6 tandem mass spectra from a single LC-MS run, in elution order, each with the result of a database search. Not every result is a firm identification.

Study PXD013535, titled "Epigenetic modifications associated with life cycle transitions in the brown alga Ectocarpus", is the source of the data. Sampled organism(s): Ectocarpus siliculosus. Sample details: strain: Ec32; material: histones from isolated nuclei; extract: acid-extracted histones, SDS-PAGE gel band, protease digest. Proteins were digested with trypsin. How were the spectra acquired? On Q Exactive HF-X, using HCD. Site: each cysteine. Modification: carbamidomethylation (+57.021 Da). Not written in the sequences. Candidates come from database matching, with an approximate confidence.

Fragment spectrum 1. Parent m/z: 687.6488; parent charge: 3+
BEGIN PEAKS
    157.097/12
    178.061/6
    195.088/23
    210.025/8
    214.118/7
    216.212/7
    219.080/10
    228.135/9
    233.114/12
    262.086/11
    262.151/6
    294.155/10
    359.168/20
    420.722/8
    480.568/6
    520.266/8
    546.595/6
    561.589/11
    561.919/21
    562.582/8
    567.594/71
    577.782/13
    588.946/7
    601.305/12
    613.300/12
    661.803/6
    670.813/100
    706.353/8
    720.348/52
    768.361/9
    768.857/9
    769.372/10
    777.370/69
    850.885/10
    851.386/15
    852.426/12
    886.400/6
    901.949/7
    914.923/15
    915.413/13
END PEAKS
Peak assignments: y_2 = 233.114, b_3 = 359.168, b_6 = 601.305, b_9++ = 420.722, b_12++ = 520.266, b_13++ = 577.782, b_14++ = 613.300, b_15++ = 670.813, b_16++ = 720.348, b_17++ = 777.370, b_18++ = 850.885, b_19++ = 886.400, b_20++ = 914.923, b_15-H2O++ = 661.803, b_17-H2O++ = 768.361, b_17-NH3++ = 768.857, internal GV = 157.097, internal VN = 214.118, internal M[Oxidation]A = 219.080, internal AGV = 228.135, internal NM[Oxidation] = 262.086, b_18++ 13C = 851.386
Top candidate: SRN[Deamidated]GGKPAAGAADADVNM[Oxidation]AGVD
Probability: 98%
Elemental formula: C81H133N27O34S
Monoisotopic mass: 2059.9229 Da
Precursor mass error: +0.8 ppm

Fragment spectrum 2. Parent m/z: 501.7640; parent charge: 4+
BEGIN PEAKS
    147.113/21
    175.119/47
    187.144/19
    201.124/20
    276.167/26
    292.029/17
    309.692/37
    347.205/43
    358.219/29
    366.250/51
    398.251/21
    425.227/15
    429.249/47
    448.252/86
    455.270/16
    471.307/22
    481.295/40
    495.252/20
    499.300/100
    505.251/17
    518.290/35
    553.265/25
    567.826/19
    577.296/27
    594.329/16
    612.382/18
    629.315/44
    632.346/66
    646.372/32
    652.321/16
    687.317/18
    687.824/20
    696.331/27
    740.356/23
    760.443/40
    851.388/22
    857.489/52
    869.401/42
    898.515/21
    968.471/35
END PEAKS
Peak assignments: y_1 = 175.119, y_2 = 276.167, y_3 = 347.205, y_4 = 448.252, y_5 = 577.296, y_6 = 740.356, y_7 = 869.401, y_8 = 968.471, y_9++ = 553.265, y_12++ = 696.331, b_4 = 398.251, b_5 = 499.300, b_6 = 612.382, b_9 = 898.515, b_10++ = 518.290, b_11++ = 567.826, b_12++ = 632.346, y_7-H2O = 851.388, y_12-NH3++ = 687.824, a_5 = 471.307
Top candidate: ARGITINTAHVEYETATR as its M+1 isotope
Probability: 99%
Elemental formula: C85H139N27O29
Monoisotopic mass: 2002.0232 Da

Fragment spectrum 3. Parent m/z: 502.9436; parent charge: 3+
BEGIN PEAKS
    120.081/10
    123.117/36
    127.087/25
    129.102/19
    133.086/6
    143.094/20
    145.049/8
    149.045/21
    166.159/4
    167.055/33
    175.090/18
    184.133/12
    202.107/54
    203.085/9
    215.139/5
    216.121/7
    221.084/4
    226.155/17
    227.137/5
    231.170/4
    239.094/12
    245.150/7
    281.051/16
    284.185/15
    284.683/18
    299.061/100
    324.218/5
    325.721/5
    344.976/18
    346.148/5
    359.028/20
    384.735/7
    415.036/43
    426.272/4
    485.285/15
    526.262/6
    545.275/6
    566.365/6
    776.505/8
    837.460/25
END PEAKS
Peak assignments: y_7 = 837.460, b_2 = 203.085, a_2 = 175.090, immonium F = 120.081
Top candidate: AMELPKPTIFFGR
Probability: 30%

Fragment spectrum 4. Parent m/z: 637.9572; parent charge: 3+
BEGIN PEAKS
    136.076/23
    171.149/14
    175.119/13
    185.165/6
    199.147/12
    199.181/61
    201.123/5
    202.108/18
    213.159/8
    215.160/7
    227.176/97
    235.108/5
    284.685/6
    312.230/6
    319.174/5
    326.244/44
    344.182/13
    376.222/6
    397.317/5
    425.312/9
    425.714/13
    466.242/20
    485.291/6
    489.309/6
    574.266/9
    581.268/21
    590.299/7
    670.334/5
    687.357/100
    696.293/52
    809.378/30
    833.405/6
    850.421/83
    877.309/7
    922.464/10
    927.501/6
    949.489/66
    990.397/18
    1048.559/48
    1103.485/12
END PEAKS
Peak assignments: y_1 = 175.119, y_3 = 319.174, y_4 = 466.242, y_5 = 581.268, y_6 = 696.293, y_7 = 809.378, y_8 = 922.464, b_8 = 877.309, b_9 = 990.397, b_10 = 1103.485
Top candidate: GM[Oxidation]DGSHEFLLIDDFSGR
Probability: 98%
Elemental formula: C82H122N22O29S
Monoisotopic mass: 1910.8469 Da
Precursor mass error: +1.5 ppm

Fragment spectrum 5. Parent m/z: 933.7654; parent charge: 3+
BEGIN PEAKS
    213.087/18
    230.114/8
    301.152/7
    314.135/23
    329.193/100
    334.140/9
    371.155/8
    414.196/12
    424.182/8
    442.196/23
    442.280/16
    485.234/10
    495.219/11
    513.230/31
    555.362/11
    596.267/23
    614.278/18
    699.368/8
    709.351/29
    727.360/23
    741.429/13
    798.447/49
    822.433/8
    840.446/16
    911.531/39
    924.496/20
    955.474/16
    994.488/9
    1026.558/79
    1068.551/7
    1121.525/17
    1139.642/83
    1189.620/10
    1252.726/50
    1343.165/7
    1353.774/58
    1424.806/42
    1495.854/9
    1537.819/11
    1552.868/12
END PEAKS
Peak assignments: y_9 = 994.488
Top candidate: WCGPCIMQGPVFEQIAEEFDGKAK as its M+2 isotope
Probability: 50%

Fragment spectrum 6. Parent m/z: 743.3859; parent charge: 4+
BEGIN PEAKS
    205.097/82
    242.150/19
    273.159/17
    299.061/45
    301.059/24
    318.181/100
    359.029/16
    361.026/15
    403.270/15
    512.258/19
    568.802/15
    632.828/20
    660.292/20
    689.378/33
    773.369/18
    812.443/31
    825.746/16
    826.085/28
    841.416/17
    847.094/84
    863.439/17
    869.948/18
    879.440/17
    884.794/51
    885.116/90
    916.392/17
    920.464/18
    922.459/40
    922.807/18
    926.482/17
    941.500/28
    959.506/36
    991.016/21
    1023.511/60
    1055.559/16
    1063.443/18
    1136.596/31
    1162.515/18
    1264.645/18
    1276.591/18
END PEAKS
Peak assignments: y_7 = 922.459, y_8 = 1023.511, y_8++ = 512.258, y_9 = 1136.596, y_9++ = 568.802, y_10 = 1264.645, y_10++ = 632.828, y_11++ = 689.378, y_13++ = 812.443, y_14++ = 869.948, y_15++ = 926.482, y_16++ = 991.016, y_21+++ = 847.094, y_22+++ = 884.794, y_24+++ = 941.500, b_2 = 205.097, b_3 = 318.181, internal LQ = 242.150
Top candidate: FGLLGEDEKELDFVLQLTTEKM[Oxidation]LER as its M+1 isotope
Probability: 99%
Elemental formula: C132H213N31O44S
Monoisotopic mass: 2968.5103 Da